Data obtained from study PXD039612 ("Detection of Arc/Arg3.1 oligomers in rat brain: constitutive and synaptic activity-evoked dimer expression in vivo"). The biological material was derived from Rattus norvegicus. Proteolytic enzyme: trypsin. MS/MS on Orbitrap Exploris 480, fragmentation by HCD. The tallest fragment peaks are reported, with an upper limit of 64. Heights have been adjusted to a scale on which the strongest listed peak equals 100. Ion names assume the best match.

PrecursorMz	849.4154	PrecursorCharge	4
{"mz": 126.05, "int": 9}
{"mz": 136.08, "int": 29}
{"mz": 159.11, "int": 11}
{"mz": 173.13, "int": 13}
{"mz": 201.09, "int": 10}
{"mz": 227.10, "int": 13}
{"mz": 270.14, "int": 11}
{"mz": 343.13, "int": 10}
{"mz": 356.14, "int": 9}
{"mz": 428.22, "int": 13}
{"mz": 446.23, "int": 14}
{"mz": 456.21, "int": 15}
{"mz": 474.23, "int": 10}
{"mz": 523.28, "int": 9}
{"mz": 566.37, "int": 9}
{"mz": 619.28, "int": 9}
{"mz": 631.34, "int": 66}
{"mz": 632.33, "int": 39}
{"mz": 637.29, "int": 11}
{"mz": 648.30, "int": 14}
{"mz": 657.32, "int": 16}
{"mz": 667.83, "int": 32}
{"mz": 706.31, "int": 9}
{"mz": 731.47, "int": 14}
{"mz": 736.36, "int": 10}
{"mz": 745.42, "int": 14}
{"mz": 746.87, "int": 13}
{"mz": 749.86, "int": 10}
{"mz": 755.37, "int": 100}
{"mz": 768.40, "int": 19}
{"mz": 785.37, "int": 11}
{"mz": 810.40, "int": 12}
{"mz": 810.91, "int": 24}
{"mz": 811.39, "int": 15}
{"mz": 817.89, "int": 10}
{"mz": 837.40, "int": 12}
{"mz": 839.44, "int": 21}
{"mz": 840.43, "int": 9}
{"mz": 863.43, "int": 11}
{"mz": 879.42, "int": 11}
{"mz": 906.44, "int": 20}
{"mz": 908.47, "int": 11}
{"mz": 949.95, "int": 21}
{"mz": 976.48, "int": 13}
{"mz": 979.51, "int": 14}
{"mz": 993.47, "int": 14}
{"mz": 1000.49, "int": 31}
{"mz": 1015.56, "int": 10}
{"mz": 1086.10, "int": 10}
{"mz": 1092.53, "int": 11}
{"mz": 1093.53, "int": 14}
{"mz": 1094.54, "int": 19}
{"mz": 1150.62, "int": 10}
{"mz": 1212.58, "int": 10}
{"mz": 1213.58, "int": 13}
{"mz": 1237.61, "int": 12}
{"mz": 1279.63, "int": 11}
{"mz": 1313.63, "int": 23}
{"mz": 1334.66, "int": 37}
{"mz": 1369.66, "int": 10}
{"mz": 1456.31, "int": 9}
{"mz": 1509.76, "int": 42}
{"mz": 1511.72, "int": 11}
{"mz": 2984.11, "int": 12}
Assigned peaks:
631.34 y(6)
768.40 y(7) +H
839.44 y(8) +A
1212.58 y(11) +C(+57.02)NV
1313.63 y(12) +T
657.32 y(12) 2+
1509.76 y(14) +PV
755.37 y(14) 2+
906.44 y(17) 2+ +SSQ
949.95 y(18) 2+ +S
1000.49 y(19) 2+ +T
1093.53 y(21) 2+ +SV
1279.63 y(25) 2+
474.23 b(5)
637.29 b(6) +Y
837.40 b(8) +SL
446.23 y(4)-NH3
746.87 y(14)-NH3 2+
810.40 y(15)-H2O 2+
810.91 y(15)-NH3 2+
343.13 b(4)-H2O
456.21 b(5)-H2O
619.28 b(6)-H2O
706.31 b(7)-H2O
993.47 b(10)-H2O
1092.53 b(11)-H2O
270.14 PAT internal
136.08 immonium Y
1213.58 y(11) isotope
ID: Q(+0.98)SSGLYSLSSVVSVTSSSQPVTC(+57.02)NVAHPATNTK
How sure: very likely, 90%
Competing matches: none found
Modifications: deamidation on Q1 and carbamidomethylation on C23; Molecular formula: C142H232N40O54S; Monoisotopic mass: 3393.6358 Da; Measured neutral mass: 3393.632 Da; Order not fixed by the main ion series: Q1-L5, S7-L8, S9-V12, S13-V14, S17-Q19, P20-V21, C23-V25, P28-K33